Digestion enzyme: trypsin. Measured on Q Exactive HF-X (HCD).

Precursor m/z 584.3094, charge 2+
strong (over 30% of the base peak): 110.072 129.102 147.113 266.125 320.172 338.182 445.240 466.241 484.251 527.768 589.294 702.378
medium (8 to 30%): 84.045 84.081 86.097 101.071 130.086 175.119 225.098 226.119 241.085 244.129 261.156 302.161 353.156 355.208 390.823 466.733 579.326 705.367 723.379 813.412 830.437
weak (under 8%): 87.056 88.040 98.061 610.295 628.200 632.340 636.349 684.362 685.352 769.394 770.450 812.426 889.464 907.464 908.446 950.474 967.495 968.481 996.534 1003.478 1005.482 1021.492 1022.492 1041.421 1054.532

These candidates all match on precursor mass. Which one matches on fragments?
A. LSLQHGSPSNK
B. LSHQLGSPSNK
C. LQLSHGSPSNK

Choice B (LSHQLGSPSNK). Count of matched b and y ions: 13 for A, 16 for B and 11 for C.

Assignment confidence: confident, 99%
Labelled peaks: y1 (147.113), y2 (261.156), y4 (445.240), y6 (589.294), y7 (702.378), y8 (830.437), y9 (967.495), y9++ (484.251), y10 (1054.532), y10++ (527.768), b3 (338.182), b4 (466.241), b5 (579.326), b6 (636.349), b7 (723.379), b9 (907.464), y1-H2O (129.102), y1-NH3 (130.086), y2-NH3 (244.129), y7-H2O (684.362), y7-NH3 (685.352), y8-H2O (812.426), y8-NH3 (813.412), y9-NH3 (950.474), b3-H2O (320.172), b7-H2O (705.367), SH internal (225.098), HQ internal (266.125), SHQ internal (353.156), imm. Q-NH3 (84.045), imm. K-NH3 (84.081), imm. L/I (86.097), imm. N (87.056), imm. Q (101.071), imm. H (110.072)